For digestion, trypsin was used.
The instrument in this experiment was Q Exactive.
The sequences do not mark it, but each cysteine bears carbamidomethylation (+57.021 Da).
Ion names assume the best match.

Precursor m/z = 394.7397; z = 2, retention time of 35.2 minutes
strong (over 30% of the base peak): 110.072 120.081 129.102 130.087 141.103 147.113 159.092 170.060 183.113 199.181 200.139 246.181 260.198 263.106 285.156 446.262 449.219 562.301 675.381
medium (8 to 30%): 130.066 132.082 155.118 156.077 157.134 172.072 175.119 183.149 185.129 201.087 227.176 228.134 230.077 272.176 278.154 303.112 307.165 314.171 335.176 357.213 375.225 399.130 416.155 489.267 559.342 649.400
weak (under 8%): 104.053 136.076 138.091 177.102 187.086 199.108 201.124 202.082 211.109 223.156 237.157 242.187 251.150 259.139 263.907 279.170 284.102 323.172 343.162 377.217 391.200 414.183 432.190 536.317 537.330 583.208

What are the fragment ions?
104.053	M immonium
129.102	y1-18
130.087	y1-17
147.113	y1
199.181	a2
227.176	b2
278.154	y2
285.156	int(ING)
303.112	int(NGM)
335.176	y3
432.190	y4-17
449.219	y4
562.301	y5
675.381	y6

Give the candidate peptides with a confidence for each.
LLINGMK - 99%

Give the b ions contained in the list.
b2.

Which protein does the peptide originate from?
Aspartate ammonia-lyase (aspA, S6A927, Treponema pedis), residues 363 to 369.

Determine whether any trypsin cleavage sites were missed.
Missed sites: 0.

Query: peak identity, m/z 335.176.
Assignment for m/z 335.176: y3, i.e. the last 3 residues (GMK), charge 1+.